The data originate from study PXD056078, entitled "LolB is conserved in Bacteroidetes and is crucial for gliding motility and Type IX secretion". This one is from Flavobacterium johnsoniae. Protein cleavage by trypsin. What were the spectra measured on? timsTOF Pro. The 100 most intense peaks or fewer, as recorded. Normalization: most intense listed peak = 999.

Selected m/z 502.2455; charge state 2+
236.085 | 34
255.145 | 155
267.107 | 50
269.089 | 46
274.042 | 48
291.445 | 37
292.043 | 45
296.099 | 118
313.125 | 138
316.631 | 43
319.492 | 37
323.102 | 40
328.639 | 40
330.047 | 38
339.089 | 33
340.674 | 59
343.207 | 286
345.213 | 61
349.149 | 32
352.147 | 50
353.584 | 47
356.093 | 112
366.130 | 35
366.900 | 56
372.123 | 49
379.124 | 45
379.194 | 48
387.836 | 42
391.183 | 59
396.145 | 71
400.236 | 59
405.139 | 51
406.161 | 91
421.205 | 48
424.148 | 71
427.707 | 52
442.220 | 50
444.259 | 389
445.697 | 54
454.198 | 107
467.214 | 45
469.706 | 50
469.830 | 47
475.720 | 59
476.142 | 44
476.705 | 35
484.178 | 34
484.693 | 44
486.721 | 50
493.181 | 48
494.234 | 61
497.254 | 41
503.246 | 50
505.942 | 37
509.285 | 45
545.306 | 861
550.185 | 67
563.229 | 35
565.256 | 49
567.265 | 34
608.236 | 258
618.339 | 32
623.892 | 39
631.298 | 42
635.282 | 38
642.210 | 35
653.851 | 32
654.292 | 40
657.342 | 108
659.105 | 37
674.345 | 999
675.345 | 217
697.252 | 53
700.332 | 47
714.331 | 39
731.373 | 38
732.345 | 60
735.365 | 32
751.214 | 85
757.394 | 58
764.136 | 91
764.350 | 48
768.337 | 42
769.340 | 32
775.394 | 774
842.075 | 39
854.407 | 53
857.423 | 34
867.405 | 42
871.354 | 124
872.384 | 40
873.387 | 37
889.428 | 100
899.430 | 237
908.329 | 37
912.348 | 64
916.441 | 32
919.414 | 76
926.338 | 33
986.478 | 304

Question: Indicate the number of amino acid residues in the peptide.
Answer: Peptide length = 9 residues.

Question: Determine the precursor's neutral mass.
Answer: 1002.476 Da, from (m/z − 1.00728) × 2.

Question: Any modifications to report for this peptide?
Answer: No reportable modification.

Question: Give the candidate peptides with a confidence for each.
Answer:
1) NNTETTAPR (prob. 0.99)

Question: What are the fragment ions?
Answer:
y3	343.207
y4	444.259
y5	545.306
y6	674.345
y7	775.394
y8	889.428
y2-NH3	255.145
y7-H2O	757.394
y7-H2O(2+)	379.194
y6 13C	675.345

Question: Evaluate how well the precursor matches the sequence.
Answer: Theoretical m/z 502.2438; mass error +3.4 ppm.